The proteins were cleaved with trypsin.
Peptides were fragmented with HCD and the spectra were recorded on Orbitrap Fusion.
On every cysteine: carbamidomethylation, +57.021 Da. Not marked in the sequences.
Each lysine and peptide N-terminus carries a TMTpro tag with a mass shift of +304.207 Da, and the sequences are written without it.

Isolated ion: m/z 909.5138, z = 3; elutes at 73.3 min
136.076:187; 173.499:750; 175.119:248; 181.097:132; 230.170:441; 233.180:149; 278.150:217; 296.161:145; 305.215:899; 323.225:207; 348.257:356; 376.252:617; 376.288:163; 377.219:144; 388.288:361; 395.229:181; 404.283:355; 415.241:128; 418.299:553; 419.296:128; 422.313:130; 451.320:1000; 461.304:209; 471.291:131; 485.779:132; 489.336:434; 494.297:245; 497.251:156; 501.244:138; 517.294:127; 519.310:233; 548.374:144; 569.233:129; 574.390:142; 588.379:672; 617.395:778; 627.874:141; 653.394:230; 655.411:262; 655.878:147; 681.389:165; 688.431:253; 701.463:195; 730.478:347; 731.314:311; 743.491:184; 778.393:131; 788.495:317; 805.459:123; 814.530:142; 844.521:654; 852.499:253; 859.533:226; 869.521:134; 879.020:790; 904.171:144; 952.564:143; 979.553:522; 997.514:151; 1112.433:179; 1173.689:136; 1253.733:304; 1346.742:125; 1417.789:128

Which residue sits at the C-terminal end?
Lysine (K).

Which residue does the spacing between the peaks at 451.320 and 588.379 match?
It works out to 137.059, which fits histidine (H) (residue mass 137.059).

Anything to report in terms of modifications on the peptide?
No modification to report.

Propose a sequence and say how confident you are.
AIQINPAFADAHSNLASIHK [0.99]

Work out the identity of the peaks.
* 451.320 = y1
* 588.379 = y2
* 701.463 = y3
* 788.495 = y4
* 859.533 = y5
* 1173.689 = y8
* 655.878 = y9++
* 376.252 = b1
* 489.336 = b2
* 617.395 = b3
* 730.478 = b4
* 844.521 = b5
* 348.257 = a1
* 305.215 = cleaved tag

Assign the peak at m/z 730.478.
m/z 730.478, ion b4, the first 4 residues (AIQI), charge 1+.